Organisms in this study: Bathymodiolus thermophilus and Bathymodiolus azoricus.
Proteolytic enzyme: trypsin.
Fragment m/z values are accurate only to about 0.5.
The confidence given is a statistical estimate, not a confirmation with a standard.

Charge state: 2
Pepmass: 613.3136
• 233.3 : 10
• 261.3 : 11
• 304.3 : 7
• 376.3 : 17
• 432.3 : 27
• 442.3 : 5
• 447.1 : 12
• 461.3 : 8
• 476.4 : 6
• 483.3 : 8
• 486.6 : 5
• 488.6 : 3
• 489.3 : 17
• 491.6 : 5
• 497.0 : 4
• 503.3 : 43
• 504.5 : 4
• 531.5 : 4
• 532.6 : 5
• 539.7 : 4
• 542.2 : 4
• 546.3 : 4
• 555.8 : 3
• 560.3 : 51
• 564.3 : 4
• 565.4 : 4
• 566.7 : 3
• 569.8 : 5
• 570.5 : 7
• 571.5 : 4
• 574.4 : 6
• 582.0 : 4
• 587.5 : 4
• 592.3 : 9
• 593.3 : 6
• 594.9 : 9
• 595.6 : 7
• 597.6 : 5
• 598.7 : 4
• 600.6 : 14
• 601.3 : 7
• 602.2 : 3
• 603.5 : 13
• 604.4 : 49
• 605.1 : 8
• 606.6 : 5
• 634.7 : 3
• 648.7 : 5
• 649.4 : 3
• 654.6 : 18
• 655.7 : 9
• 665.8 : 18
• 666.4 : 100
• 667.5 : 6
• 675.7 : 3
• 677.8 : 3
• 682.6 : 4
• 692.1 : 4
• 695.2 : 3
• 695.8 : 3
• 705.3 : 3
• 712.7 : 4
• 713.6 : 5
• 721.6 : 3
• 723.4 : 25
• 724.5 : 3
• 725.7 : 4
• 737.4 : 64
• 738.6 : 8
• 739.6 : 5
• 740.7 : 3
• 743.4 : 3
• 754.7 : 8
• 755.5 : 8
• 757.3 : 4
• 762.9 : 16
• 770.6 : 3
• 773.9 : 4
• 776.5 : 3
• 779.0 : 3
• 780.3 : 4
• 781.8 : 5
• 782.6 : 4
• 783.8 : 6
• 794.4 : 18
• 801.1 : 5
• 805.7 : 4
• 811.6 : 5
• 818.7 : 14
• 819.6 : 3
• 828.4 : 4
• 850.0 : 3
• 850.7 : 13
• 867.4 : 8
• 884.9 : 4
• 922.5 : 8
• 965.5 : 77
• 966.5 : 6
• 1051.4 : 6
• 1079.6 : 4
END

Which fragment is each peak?
304.3 -> y2, 432.3 -> y3, 503.3 -> y4, 666.4 -> y5, 737.4 -> y6, 850.7 -> y7, 965.5 -> y8, 483.3 -> y8^2, 261.3 -> b2, 376.3 -> b3, 489.3 -> b4, 560.3 -> b5, 723.4 -> b6, 794.4 -> b7, 922.5 -> b8, 649.4 -> y5-17, 776.5 -> b7-18, 233.3 -> a2, 604.4 -> prec-18^2, 504.5 -> y4 isotope, 667.5 -> y5 isotope, 724.5 -> b6 isotope, 738.6 -> y6 isotope, 966.5 -> y8 isotope

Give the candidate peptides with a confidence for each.
FIDLAYAQER [0.99]

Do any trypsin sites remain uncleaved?
None.

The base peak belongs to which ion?
m/z 666.4 corresponds to y5, i.e. the last 5 residues (YAQER), charge 1+.

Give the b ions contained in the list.
b2, b3, b4, b5, b6, b7 and b8.

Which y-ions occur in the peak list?
y2, y3, y4, y5, y6, y7 and y8.